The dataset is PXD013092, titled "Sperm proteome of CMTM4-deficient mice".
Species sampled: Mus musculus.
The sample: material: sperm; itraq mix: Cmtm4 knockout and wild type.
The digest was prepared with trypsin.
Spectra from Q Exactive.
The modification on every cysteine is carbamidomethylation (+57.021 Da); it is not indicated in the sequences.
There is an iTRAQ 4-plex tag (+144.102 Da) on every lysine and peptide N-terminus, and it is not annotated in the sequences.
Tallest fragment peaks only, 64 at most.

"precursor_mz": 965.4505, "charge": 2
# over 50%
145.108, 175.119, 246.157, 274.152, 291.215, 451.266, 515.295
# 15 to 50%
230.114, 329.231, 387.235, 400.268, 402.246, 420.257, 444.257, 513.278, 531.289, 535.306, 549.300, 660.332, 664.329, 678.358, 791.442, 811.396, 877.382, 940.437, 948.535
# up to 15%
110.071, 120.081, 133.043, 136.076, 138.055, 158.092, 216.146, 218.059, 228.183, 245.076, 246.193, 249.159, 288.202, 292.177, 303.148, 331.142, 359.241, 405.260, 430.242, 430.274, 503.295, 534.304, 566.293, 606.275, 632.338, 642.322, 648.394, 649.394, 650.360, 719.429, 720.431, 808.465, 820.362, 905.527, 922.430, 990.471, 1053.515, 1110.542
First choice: ELGSECGIEFDEEK [confident]
Molecular formula: C76[13C]6H128N18[15N]2O31S | Precursor error: -2.7 ppm | Bond coverage: 13 of 13 | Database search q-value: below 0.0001 | Protein's organism: Mus musculus
Fragment annotation: {"y(1)": 291.215, "y(2)": 420.257, "y(3)": 549.300, "y(4)": 664.329, "y(5)": 811.396, "y(6)": 940.437, "y(7)": 1053.515, "y(8)": 1110.542, "b(1)": 274.152, "b(2)": 387.235, "b(3)": 444.257, "b(4)": 531.289, "b(5)": 660.332, "b(6)": 820.362, "b(7)": 877.382, "b(8)": 990.471, "y(2)-H2O": 402.246, "y(6)-H2O": 922.430, "b(4)-H2O": 513.278, "b(5)-H2O": 642.322, "a(1)": 246.157, "a(2)": 359.241, "a(4)": 503.295, "a(5)": 632.338, "internal CG": 218.059, "internal DE": 245.076, "internal CGI": 331.142, "imm. F": 120.081, "imm. C(cam)": 133.043, "whole tag": 145.108}